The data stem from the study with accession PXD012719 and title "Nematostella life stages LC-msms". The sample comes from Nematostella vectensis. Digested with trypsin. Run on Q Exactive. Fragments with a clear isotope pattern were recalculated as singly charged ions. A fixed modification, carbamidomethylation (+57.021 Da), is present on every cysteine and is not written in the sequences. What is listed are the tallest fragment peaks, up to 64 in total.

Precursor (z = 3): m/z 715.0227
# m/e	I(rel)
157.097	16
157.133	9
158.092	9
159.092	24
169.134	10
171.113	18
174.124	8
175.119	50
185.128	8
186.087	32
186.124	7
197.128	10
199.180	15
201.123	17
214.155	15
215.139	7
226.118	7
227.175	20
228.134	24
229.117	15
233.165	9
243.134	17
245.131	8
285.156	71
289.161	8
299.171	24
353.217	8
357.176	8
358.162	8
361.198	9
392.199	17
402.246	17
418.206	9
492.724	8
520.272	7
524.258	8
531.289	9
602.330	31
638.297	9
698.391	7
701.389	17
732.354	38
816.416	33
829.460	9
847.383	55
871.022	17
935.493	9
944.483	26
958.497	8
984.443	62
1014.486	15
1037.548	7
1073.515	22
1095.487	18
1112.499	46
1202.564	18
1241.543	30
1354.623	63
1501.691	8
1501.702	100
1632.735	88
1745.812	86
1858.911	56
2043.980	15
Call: VGQLLMFLEQHDANWWR
Confidence in the match: 99%
Mods: none
Molecular formula: C99H143N27O25S
Theoretical neutral mass: 2142.0469 Da
Precursor mass error: -0.3 ppm
Bonds covered: 14 of 16
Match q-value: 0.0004
Protein: SH3 domain-containing protein (NEMVEDRAFT_v1g142481, A7T203)
Protein's organism: Nematostella vectensis
Neutral mass: 2142.046 Da
Residues whose order the peaks leave open: A13-W15
Marked peaks:
1501.702  y11
1632.735  y12
1745.812  y13
285.156  b3
1354.623  y10
984.443  y7
1858.911  y14
847.383  y6
175.119  y1
1112.499  y8
732.354  y5
186.087  internal GQ
1241.543  y9
299.171  internal GQL
159.092  imm(W)
227.175  internal LL
1095.487  y8-NH3
243.134  internal LE
392.199  internal LMF
157.097  b2
199.180  internal LL-CO
2043.980  y16
158.092  y1-NH3
361.198  y2
245.131  internal LM
492.724  y7²⁺
215.139  internal LE-CO